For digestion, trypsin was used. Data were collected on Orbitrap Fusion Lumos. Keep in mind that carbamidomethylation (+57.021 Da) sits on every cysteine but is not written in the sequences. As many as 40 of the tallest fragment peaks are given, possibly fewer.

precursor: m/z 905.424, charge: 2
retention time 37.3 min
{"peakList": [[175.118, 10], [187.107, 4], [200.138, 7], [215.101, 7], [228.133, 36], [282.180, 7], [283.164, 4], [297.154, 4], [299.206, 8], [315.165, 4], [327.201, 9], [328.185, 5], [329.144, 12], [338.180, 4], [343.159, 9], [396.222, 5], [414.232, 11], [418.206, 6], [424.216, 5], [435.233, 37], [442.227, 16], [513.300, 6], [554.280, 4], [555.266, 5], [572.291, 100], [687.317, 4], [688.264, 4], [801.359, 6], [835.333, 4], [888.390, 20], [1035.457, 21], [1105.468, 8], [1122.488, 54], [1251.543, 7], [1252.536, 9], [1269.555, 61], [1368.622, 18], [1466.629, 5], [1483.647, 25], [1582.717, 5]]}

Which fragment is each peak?
175.12  y1
338.18  y2
435.23  y3
572.29  y4
687.32  y5
801.36  y6
888.39  y7
1035.46  y8
1122.49  y9
1269.56  y10
1368.62  y11
1483.65  y12
1582.72  y13
228.13  b3
327.20  b4
442.23  b5
418.21  y3-NH3
554.28  y4-H2O
555.27  y4-NH3
1105.47  y9-NH3
1251.54  y10-H2O
1252.54  y10-NH3
1466.63  y12-NH3
424.22  b5-H2O
200.14  a3
299.21  a4
414.23  a5
187.11  internal-VD-CO
215.10  internal-VD
328.19  internal-IVD

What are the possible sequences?
GGIVDVFSFSNDHPYR
Estimated confidence: confident

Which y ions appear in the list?
y1, y2, y3, y4, y5, y6, y7, y8, y9, y10, y11, y12 and y13.